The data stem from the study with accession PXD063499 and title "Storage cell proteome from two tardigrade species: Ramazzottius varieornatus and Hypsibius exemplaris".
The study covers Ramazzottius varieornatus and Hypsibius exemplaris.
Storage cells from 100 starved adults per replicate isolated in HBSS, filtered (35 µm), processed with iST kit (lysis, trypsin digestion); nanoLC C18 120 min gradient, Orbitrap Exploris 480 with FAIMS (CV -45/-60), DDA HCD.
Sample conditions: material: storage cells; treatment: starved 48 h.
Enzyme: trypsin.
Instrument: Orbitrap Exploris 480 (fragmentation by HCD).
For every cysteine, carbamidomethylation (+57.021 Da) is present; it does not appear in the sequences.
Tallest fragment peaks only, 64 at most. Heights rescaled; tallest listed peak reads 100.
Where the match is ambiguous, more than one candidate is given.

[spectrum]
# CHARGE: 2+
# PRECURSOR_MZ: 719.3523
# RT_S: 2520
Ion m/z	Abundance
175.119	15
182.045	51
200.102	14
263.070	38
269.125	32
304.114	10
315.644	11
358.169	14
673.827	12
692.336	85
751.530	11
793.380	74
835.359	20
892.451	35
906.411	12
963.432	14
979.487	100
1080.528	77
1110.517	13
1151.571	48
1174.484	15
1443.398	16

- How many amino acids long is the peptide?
  13 residues in total.

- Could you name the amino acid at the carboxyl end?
  Arginine, R.

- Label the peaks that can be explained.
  [(175.119, "y1"), (200.102, "internal-QA"), (269.125, "b3-H2O"), (358.169, "b4"), (692.336, "y5"), (793.380, "y6"), (892.451, "y7"), (979.487, "y8"), (1080.528, "y9"), (1151.571, "y10")]

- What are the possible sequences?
  GTQATSVTPEQYR
Posterior probability: 99%

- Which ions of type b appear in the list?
  b4.

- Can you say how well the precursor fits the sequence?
  The deviation from the calculated m/z of 719.3521 is +0.3 ppm.

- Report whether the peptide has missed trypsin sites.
  Zero missed sites.